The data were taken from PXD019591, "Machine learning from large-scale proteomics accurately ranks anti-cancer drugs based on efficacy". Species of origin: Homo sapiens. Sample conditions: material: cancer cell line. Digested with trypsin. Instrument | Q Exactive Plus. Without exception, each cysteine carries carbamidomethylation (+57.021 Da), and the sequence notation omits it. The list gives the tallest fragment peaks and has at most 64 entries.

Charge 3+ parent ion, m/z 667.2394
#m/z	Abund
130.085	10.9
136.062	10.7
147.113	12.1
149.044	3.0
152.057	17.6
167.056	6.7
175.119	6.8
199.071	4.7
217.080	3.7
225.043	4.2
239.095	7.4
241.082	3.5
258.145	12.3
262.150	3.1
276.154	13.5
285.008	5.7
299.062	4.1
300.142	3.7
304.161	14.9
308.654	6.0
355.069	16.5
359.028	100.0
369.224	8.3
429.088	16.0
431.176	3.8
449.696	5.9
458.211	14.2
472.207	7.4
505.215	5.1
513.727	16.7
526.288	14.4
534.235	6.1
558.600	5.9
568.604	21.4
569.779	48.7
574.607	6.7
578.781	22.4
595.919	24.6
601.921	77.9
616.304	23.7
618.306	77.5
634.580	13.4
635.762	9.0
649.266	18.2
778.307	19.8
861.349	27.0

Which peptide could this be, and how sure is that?
KRSEDES[Phospho]ET[Phospho]EDEEEK [0.98]

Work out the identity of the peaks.
861.349,y7-H3PO4
616.304,b5
778.307,y6
649.266,y5
276.154,y2
634.580,prec-H3PO4^3
258.145,y2-H2O
147.113,y1
130.085,y1-NH3
472.207,b8-H3PO4^2
534.235,y4
308.654,b5^2
431.176,y7-H3PO4^2
300.142,b5-NH3^2

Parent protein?
DNA replication licensing factor MCM3 (MCM3, P25205), residues 666 to 680.

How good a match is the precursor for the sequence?
The calculated value is m/z 667.2400, and the resulting error is -0.8 ppm.

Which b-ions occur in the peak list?
b5.